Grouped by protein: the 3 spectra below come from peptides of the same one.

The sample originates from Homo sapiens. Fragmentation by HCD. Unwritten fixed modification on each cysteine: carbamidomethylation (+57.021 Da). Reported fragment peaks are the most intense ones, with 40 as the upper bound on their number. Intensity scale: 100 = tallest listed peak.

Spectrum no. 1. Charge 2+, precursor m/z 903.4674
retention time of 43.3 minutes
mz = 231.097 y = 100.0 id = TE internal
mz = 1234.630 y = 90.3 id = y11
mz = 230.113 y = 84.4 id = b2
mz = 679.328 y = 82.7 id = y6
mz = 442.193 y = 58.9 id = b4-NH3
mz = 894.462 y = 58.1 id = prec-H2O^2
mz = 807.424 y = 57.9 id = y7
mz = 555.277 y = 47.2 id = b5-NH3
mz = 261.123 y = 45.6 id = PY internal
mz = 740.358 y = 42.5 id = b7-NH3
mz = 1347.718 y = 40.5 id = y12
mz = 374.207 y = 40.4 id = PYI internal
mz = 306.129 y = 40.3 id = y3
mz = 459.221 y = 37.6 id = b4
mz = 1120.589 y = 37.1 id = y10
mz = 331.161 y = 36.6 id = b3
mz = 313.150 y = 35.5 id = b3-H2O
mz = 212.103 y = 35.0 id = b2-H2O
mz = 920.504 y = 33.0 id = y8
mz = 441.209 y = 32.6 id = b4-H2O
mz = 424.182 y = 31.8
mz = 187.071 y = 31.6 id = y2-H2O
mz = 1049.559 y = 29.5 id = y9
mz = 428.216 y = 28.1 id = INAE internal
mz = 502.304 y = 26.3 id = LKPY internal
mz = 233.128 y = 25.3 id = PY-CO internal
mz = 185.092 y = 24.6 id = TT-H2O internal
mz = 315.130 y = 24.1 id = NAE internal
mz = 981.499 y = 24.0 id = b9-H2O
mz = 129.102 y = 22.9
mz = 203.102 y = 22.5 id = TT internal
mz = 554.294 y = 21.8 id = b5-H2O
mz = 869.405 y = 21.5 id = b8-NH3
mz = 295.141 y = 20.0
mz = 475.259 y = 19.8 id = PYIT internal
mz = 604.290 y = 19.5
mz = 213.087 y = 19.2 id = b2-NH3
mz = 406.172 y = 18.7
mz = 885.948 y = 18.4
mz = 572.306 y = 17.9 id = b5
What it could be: {"QTTQINAELKPYITEG": 0.99}

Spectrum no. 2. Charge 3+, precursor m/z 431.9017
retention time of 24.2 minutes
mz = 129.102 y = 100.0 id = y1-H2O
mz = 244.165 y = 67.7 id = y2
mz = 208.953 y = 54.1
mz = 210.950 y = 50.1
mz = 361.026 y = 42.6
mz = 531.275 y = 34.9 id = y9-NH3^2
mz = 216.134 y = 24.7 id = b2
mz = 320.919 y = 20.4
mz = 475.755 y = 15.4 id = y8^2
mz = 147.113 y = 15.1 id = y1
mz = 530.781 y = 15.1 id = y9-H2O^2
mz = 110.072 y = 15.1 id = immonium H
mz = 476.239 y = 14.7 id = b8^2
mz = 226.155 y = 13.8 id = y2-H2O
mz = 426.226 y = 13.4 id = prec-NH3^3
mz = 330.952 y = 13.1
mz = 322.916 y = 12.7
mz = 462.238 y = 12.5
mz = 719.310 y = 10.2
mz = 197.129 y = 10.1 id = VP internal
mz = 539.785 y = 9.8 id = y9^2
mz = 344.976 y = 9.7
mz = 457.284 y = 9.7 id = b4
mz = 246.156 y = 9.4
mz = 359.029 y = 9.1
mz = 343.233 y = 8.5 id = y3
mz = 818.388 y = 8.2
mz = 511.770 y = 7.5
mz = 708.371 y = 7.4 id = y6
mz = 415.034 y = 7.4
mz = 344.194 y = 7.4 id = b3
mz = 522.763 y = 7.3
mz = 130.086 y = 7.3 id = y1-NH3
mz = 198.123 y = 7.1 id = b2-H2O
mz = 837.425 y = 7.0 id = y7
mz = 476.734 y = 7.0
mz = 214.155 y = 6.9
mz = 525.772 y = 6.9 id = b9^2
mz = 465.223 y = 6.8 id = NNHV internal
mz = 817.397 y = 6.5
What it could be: {"SKQLENNHVPK": 0.99}

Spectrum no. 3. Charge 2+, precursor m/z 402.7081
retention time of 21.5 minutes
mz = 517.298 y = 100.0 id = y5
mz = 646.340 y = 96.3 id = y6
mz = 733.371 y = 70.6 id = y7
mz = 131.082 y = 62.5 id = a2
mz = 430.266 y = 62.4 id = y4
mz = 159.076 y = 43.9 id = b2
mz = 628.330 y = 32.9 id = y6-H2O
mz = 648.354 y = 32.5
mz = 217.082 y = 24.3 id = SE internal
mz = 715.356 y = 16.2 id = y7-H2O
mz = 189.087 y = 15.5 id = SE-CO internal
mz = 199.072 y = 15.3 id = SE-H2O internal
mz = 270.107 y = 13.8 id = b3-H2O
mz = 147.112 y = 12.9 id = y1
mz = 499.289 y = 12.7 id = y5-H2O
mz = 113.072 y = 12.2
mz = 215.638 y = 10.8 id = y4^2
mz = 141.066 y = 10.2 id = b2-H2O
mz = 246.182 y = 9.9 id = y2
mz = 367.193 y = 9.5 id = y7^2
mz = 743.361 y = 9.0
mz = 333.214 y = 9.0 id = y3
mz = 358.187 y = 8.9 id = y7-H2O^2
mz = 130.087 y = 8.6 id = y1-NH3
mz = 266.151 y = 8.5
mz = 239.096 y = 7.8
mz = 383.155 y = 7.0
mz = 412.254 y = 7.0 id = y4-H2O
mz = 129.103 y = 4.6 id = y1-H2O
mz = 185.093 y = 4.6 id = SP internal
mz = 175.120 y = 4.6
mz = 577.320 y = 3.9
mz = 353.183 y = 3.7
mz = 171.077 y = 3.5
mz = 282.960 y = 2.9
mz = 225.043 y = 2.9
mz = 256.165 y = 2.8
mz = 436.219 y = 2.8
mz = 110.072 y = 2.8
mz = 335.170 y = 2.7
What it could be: {"ASESPSVK": 0.99}

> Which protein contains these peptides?
Oxidoreductase NAD-binding domain-containing protein 1 (OXNAD1, Q96HP4).

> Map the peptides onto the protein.
ASESPSVK (72-79), QTTQINAELKPYITEG (248-263), SKQLENNHVPK (293-303).

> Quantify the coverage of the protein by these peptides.
Of the 312 residues in the protein, the peptides cover 35, or 11%.